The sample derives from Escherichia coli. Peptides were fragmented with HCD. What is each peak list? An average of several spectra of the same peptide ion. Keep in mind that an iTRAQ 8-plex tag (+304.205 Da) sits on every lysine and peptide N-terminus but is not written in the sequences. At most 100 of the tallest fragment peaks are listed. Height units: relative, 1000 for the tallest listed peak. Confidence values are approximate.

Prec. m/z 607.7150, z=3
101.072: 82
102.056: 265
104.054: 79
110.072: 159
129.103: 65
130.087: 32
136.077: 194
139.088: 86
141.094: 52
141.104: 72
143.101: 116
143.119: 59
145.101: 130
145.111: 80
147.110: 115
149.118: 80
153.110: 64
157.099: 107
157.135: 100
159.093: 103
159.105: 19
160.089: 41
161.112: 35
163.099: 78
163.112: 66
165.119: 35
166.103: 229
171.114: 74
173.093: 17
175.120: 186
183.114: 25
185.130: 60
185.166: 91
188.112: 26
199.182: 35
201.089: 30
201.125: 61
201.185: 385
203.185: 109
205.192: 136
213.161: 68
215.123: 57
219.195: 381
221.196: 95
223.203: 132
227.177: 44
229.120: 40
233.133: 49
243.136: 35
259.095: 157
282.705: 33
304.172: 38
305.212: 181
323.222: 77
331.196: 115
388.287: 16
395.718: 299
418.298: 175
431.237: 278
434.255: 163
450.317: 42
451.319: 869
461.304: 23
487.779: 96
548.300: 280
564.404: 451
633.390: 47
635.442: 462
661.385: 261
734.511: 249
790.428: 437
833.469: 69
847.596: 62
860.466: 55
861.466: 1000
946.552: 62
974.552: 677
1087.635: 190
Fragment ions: 451.319 is y1+ | 564.404 is y2+ | 282.705 is y2++ | 635.442 is y3+ | 734.511 is y4+ | 847.596 is y5+ | 434.255 is b1+ | 548.300 is b2+ | 661.385 is b3+ | 790.428 is b4+ | 861.466 is b5+ | 974.552 is b6+ | 1087.635 is b7+ | 633.390 is a3+ | 833.469 is a5+ | 946.552 is a6+ | 143.119 is int(VA-CO) | 157.135 is int(AL-CO) | 171.114 is int(VA) | 173.093 is int(EA-CO) | 185.130 is int(AL) | 185.166 is int(LV-CO) | 199.182 is int(LL-CO) | 201.089 is int(EA) | 213.161 is int(LV) | 227.177 is int(LL) | 243.136 is int(LE) | 102.056 is imm E | 305.212 is tag ion
Top hit: ENLEALLVALK, probability 99%
Mods: only the fixed ones | Calculated monoisotopic mass: 1820.1233 Da | Protein match: Large ribosomal subunit protein uL1 (rplA, P0A7L0) | Taxon: Escherichia coli | Residues the ladder does not order: none